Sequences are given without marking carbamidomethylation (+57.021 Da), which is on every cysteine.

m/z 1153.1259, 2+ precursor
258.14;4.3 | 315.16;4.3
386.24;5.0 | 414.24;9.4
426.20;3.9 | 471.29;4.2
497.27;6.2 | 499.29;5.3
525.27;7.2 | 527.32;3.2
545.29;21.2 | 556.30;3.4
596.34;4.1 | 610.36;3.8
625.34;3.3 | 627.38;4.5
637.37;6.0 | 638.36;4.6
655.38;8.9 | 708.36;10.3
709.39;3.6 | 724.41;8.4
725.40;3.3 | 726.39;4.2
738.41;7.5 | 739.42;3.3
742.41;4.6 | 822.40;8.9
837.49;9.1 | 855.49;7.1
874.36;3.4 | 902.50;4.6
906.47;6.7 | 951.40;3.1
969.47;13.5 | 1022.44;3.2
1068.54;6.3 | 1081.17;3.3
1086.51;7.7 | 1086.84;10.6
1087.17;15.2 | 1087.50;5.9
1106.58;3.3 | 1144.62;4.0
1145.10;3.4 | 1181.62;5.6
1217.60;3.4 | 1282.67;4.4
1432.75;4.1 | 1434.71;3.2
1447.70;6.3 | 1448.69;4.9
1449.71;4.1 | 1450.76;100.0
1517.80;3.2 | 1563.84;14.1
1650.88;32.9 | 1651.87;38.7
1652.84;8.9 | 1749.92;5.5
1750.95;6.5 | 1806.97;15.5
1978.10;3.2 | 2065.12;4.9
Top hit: LQSGLGVSLPATLVFNYPTAEK [99%]
Chemical formula: C106H169N25O32; Monoisotopic mass: 2304.2365 Da; Matched intensity: 66%; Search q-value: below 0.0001; Protein's organism: Myxococcus xanthus; Stretches of unproven order: L1-L5, P10-A11, P18-K22
Peak annotations: 258.14 (y2-H2O), 315.16 (internal SGLG), 471.29 (a5), 499.29 (b5), 545.29 (y5), 556.30 (b6), 627.38 (a7), 637.37 (b7-H2O), 638.36 (b7-NH3), 655.38 (b7), 708.36 (y6), 724.41 (b8-H2O), 742.41 (b8), 822.40 (y7), 837.49 (b9-H2O), 855.49 (b9), 969.47 (y8), 1068.54 (y9), 1144.62 (p-NH3²⁺), 1181.62 (y10), 1282.67 (y11), 1432.75 (y13-H2O), 1450.76 (y13), 1563.84 (y14), 1650.88 (y15), 1651.87 (y15 iso1), 1749.92 (y16), 1806.97 (y17)

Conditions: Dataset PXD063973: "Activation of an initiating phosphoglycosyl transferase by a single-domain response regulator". The sample originates from Myxococcus xanthus DK 1622. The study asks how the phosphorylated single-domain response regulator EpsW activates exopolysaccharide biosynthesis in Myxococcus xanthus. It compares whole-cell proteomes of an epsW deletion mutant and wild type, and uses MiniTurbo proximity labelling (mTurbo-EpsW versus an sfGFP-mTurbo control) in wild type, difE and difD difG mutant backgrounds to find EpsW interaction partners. The sample: strain: DK1622 background; material: cells. Proteins were subjected to digestion with trypsin. Note that the data were acquired on Orbitrap Exploris 480 with HCD fragmentation.